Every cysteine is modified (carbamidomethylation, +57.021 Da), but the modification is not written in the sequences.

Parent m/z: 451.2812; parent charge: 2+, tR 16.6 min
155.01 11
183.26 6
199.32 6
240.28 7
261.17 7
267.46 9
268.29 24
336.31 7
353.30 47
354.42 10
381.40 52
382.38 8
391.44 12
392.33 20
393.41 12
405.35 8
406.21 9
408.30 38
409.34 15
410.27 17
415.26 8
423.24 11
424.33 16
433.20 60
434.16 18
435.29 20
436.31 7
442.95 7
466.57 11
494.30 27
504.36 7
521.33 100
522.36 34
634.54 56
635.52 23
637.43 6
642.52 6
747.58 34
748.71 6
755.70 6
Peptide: GPLIIFNK
Confidence: 0.99
Other candidates: none close
Modifications: none
Formula: C44H72N10O10
Theoretical neutral mass: 900.5433 Da
Intensity explained: 59%
Backbone bonds with an ion: 7 of 7
Precursor neutral mass: 900.548 Da
Order taken from the database: none
Interpreted peaks:
* 155.01 = b2
* 240.28 = a3
* 261.17 = y2
* 268.29 = b3
* 381.40 = b4
* 382.38 = b4 isotope
* 408.30 = y3
* 409.34 = y3 isotope
* 423.24 = y7 2+
* 494.30 = b5
* 504.36 = y4-NH3
* 521.33 = y4
* 522.36 = y4 isotope
* 634.54 = y5
* 635.52 = y5 isotope
* 747.58 = y6
* 748.71 = y6 isotope
* 755.70 = b7

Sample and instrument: The analysed material came from Bombyx mori. Sample details: strain: BmN4; material: cell lysate; extract: anti-Ago3 immunoprecipitate. The digest was prepared with trypsin. The mass spectrometer used was LTQ Orbitrap Velos, with CID as the fragmentation method. Fragment m/z values are accurate only to about 0.5.